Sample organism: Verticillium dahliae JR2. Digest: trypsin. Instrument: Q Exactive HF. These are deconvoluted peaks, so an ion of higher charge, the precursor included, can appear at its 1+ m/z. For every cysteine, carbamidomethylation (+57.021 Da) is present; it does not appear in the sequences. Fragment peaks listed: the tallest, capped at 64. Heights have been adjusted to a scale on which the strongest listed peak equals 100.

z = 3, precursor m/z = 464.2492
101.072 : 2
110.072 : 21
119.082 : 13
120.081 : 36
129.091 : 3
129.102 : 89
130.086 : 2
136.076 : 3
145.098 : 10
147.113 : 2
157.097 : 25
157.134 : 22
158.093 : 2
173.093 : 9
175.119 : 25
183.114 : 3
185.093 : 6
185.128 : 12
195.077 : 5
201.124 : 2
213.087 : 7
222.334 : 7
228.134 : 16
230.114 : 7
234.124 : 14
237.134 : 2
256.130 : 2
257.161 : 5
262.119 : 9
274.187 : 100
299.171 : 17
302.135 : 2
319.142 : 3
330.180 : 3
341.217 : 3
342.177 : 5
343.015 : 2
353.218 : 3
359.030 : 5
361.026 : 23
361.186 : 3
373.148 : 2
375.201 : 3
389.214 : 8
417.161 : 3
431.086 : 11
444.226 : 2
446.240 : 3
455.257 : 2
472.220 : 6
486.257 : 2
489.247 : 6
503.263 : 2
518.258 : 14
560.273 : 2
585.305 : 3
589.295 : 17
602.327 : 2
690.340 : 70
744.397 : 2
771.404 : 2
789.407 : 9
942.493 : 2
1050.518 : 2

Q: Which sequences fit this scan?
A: GVAINFVTAEDVR
Confidence in the match: 0.99

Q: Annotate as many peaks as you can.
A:
| m/z | ion |
|---|---|
| 274.187 | y2 |
| 129.102 | a2 |
| 690.340 | y6 |
| 120.081 | imm. F |
| 157.097 | b2 |
| 175.119 | y1 |
| 157.134 | int AI-CO |
| 299.171 | int AIN |
| 589.295 | y5 |
| 228.134 | b3 |
| 234.124 | int NF-CO |
| 518.258 | y4 |
| 185.128 | int AI |
| 145.098 | int TA-CO |
| 173.093 | int TA |
| 262.119 | int NF |
| 789.407 | y7 |
| 389.214 | y3 |
| 257.161 | y2-NH3 |
| 585.305 | b6-NH3 |
| 361.186 | int NFV |
| 341.217 | b4 |
| 417.161 | int TAED |
| 446.240 | int AINF |
| 375.201 | int INF |
| 183.114 | int VT-H2O |
| 201.124 | int VT |
| 158.093 | y1-NH3 |
| 602.327 | b6 |
| 771.404 | y7-H2O |
| 455.257 | b5 |
| 302.135 | int TAE |
| 1050.518 | y9 |

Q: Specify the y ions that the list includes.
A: y1, y2, y3, y4, y5, y6, y7 and y9.

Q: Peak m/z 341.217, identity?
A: The peak at m/z 341.217 is assigned to b4, which represents the first 4 residues (GVAI), charge 1+.

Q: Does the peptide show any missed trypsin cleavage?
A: Count: 0.